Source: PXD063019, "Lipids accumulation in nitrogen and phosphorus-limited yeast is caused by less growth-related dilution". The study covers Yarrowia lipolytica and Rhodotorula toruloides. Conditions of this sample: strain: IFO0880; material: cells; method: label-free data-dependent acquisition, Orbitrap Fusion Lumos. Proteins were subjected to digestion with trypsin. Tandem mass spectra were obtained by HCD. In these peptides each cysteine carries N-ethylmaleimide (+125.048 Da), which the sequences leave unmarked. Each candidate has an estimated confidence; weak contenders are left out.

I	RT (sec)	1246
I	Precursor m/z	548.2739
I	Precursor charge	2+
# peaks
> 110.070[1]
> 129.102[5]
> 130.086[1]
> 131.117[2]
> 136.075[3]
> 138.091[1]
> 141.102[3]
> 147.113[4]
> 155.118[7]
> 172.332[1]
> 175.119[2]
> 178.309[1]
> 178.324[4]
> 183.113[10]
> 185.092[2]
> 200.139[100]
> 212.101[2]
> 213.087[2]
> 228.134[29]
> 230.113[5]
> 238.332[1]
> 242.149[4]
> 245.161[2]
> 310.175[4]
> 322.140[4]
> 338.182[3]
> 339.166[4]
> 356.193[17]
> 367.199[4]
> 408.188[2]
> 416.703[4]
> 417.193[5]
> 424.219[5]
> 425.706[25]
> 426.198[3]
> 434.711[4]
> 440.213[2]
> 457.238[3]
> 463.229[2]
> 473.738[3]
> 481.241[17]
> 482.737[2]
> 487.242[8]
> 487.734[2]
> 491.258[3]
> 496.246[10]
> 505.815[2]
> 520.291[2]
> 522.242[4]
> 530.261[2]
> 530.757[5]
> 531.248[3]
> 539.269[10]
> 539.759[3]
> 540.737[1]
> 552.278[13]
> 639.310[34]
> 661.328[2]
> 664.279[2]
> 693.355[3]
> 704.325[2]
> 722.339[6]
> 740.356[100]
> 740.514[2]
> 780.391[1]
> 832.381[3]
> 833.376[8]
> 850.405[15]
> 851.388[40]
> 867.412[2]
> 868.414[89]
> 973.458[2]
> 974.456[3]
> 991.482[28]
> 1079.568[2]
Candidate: NLQTSAGGGYK, 0.99
Modified residues: none | Molecular formula: C46H74N14O17 | Precursor mass error: -2.2 ppm | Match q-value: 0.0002 | Neutral mass: 1094.533 Da | Peptide ends: one end was not made by the enzyme | Order not fixed by the main ion series: none
Peak identities:
ion	m/z
y1-H2O	129.102
y1-NH3	130.086
imm(Y)	136.075
y1	147.113
a2	200.139
internal QT-H2O	212.101
b2	228.134
internal QT	230.113
internal LQ	242.149
y2	310.175
b3-H2O	338.182
b3-NH3	339.166
b3	356.193
y3	367.199
y4	424.219
y9-H2O++	425.706
y9-NH3++	426.198
y9++	434.711
b4-NH3	440.213
b4	457.238
y5	481.241
y10-NH3++	482.737
y10++	491.258
precursor-H2O++	539.269
precursor-NH3++	539.759
y6	552.278
y7	639.310
y8	740.356
y9-H2O	850.405
y9-NH3	851.388
y9	868.414